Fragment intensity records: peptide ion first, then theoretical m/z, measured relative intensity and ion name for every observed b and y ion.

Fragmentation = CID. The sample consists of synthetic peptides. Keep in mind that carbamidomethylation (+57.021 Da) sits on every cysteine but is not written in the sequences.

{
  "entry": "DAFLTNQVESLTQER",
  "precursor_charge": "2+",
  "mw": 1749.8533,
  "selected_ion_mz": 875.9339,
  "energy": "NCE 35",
  "mass": [304.1616, 334.1397, 432.2201, 447.2238, 481.2511, 533.2678, 545.2804, 548.2715, 602.3018, 646.3519, 662.3144, 709.3677, 733.3839, 782.9019, 790.3730, 818.4205, 862.4265, 889.4414, 961.4949, 1018.4840, 1089.5535, 1105.5160, 1203.5964, 1218.6001, 1304.6440, 1319.6478, 1417.7281, 1447.7063, 1576.7489, 1635.8336],
  "intensity": [11.2, 13.8, 23.7, 10.9, 0.4, 100.0, 1.3, 12.6, 1.3, 22.9, 3.2, 33.2, 93.4, 46.0, 22.8, 3.4, 93.1, 22.7, 49.6, 35.8, 22.3, 12.5, 51.2, 29.0, 41.4, 19.3, 6.5, 13.9, 9.4, 0.1],
  "ion": ["y2", "b3", "y3", "b4", "y8 2+", "y4", "y9 2+", "b5", "y10 2+", "y5", "b6", "y12 2+", "y6", "y13 2+", "b7", "y14 2+", "y7", "b8", "y8", "b9", "y9", "b10", "y10", "b11", "y11", "b12", "y12", "b13", "b14", "y14"]
}

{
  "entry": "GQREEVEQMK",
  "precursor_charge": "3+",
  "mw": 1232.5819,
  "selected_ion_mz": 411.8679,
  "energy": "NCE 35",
  "mass": [147.1128, 171.5979, 186.0873, 203.6096, 236.1192, 268.1309, 278.1533, 300.6404, 317.6651, 342.1884, 350.1747, 382.1864, 406.2119, 414.6960, 471.2310, 478.7253, 524.7582, 535.2545, 544.2455, 600.2736, 634.3229, 699.3420, 763.3655, 828.3846, 892.4081],
  "intensity": [9.5, 3.9, 8.8, 0.9, 4.4, 15.1, 11.4, 15.1, 31.0, 7.7, 57.3, 3.7, 45.9, 2.2, 7.8, 9.5, 85.0, 100.0, 12.4, 22.9, 31.9, 3.8, 2.7, 0.6, 0.3],
  "ion": ["y1", "b3 2+", "b2", "y3 2+", "b4 2+", "y4 2+", "y2", "b5 2+", "y5 2+", "b3", "b6 2+", "y6 2+", "y3", "b7 2+", "b4", "b8 2+", "y8 2+", "y4", "b9 2+", "b5", "y5", "b6", "y6", "b7", "y7"]
}

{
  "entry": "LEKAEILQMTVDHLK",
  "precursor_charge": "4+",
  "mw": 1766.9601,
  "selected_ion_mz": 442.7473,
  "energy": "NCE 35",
  "mass": [133.0901, 147.1128, 171.4324, 186.1181, 199.1315, 204.4552, 221.6366, 243.1339, 256.6450, 260.1969, 281.8180, 286.1579, 306.1792, 324.5042, 342.7000, 356.7030, 397.2558, 399.2420, 399.8935, 422.2233, 442.9077, 466.5868, 486.2526, 503.5974, 512.2827, 528.7916, 541.2921, 542.7946, 571.3086, 579.3154, 599.3367, 611.3511, 628.8496, 663.8579, 684.3926, 686.3630, 699.3765, 712.3988, 754.8925, 763.4240, 797.4767, 811.4346, 843.4393, 925.5353, 971.4979, 1056.5758, 1084.5819, 1157.6234, 1197.6660],
  "intensity": [0.1, 4.8, 1.1, 7.3, 9.7, 0.4, 0.6, 23.9, 4.7, 11.4, 2.1, 6.9, 19.8, 8.3, 20.2, 38.3, 21.2, 33.8, 28.8, 2.6, 0.4, 6.7, 41.0, 43.3, 65.2, 19.8, 15.0, 45.0, 39.6, 12.5, 25.3, 100.0, 1.2, 3.1, 86.9, 14.0, 12.6, 52.3, 4.7, 0.7, 17.1, 0.3, 18.3, 12.6, 1.3, 0.8, 0.1, 0.1, 0.1],
  "ion": ["y3 3+", "y1", "y4 3+", "b3 2+", "y3 2+", "y5 3+", "b4 2+", "b2", "y4 2+", "y2", "y7 3+", "b5 2+", "y5 2+", "y8 3+", "b6 2+", "y6 2+", "y3", "b7 2+", "y10 3+", "y7 2+", "y11 3+", "y12 3+", "y8 2+", "b13 3+", "y4", "b9 2+", "b14 3+", "y9 2+", "b5", "b10 2+", "y10 2+", "y5", "b11 2+", "y11 2+", "b6", "b12 2+", "y12 2+", "y6", "b13 2+", "y13 2+", "b7", "b14 2+", "y7", "b8", "y8", "b9", "y9", "b10", "y10"]
}

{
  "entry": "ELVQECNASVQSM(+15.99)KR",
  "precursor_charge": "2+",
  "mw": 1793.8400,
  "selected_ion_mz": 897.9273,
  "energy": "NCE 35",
  "mass": [303.2139, 342.2024, 426.2238, 450.2493, 470.2609, 537.2814, 598.7792, 599.3035, 663.3005, 665.3399, 727.3298, 759.3342, 764.4083, 776.8640, 833.4060, 851.4404, 873.3771, 922.4775, 944.4142, 1031.4463, 1036.5204, 1130.5146, 1196.5510, 1258.5732, 1325.5936, 1345.6052, 1453.6522, 1492.6406, 1552.7206, 1620.7356, 1665.8047],
  "intensity": [5.9, 2.8, 1.9, 7.0, 6.0, 39.8, 15.7, 21.2, 24.8, 78.6, 75.7, 11.5, 41.5, 74.4, 72.6, 94.4, 8.2, 38.9, 19.0, 8.2, 49.3, 11.9, 100.0, 11.3, 61.9, 2.5, 22.8, 1.9, 3.2, 7.5, 0.6],
  "ion": ["y2", "b3", "y7 2+", "y3", "b4", "y4", "y10 2+", "b5", "y11 2+", "y5", "y12 2+", "b6", "y6", "y13 2+", "y14 2+", "y7", "b7", "y8", "b8", "b9", "y9", "b10", "y10", "b11", "y11", "b12", "y12", "b13", "y13", "b14", "y14"]
}

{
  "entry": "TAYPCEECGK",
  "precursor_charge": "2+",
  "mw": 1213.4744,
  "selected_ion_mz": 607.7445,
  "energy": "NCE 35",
  "mass": [173.0921, 204.1343, 311.6287, 336.1554, 364.1649, 391.6440, 433.2082, 440.1704, 493.2075, 521.7021, 557.2206, 593.2388, 622.2501, 722.2814, 782.2808, 851.3240, 879.3335, 1011.3547, 1042.3969, 1068.3761, 1113.4340],
  "intensity": [0.7, 0.3, 0.1, 19.0, 1.5, 0.4, 0.4, 30.9, 1.3, 96.4, 0.6, 0.5, 1.1, 1.0, 2.4, 0.8, 100.0, 0.9, 12.7, 0.4, 0.2],
  "ion": ["b2", "y2", "y5 2+", "b3", "y3", "y6 2+", "b4", "y7 2+", "y4", "y8 2+", "y9 2+", "b5", "y5", "b6", "y6", "b7", "y7", "b8", "y8", "b9", "y9"]
}